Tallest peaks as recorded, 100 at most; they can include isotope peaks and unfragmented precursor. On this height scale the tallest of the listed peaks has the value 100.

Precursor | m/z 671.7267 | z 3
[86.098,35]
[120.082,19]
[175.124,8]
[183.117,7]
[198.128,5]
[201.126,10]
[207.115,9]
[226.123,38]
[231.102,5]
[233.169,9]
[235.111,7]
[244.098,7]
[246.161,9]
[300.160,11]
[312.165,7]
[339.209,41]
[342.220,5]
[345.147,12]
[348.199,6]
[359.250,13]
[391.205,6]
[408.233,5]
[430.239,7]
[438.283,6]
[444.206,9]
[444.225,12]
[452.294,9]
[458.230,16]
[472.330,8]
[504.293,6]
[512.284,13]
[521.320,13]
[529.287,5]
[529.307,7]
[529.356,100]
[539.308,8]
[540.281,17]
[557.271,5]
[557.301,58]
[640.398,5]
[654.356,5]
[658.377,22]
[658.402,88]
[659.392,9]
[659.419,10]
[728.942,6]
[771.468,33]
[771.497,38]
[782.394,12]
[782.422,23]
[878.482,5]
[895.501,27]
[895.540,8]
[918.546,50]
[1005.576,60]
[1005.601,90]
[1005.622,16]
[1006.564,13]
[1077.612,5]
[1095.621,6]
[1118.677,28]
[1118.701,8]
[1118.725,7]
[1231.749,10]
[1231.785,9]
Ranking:
1. VTENIPQIISFIEGIIAR, very strong
Mods: none
Elemental formula: C92H153N23O27
Intensity explained: 58%
Bonds covered: 15 of 17
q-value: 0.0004
Source protein: Probable cysteine--tRNA ligase, mitochondrial (CARS2, Q9HA77)
Protein positions: 165-182
Stretches of unproven order: V1-T2, E3-N4
Identified fragments: 175.124: y1; 246.161: y2; 359.250: y3; 472.330: y4; 529.356: y5; 658.377: y6; 771.468: y7; 918.546: y8; 1005.576: y9; 1118.677: y10; 1231.749: y11; 728.942: y13^2; 201.126: b2; 444.206: b4; 557.301: b5; 654.356: b6; 782.394: b7; 895.501: b8; 1095.621: b10; 342.220: y3-NH3; 640.398: y6-H2O; 183.117: b2-H2O; 312.165: b3-H2O; 540.281: b5-NH3; 878.482: b8-NH3; 1077.612: b10-H2O; 529.307: a5; 300.160: int(IEG); 339.209: int(IPQ); 345.147: int(TEN); 348.199: int(ISF); 452.294: int(IPQI); 458.230: int(TENI); 86.098: imm L/I; 120.082: imm F

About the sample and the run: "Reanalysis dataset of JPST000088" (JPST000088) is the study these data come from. Biological source: Homo sapiens. The digestion used trypsin. What were the spectra measured on? TripleTOF 5600.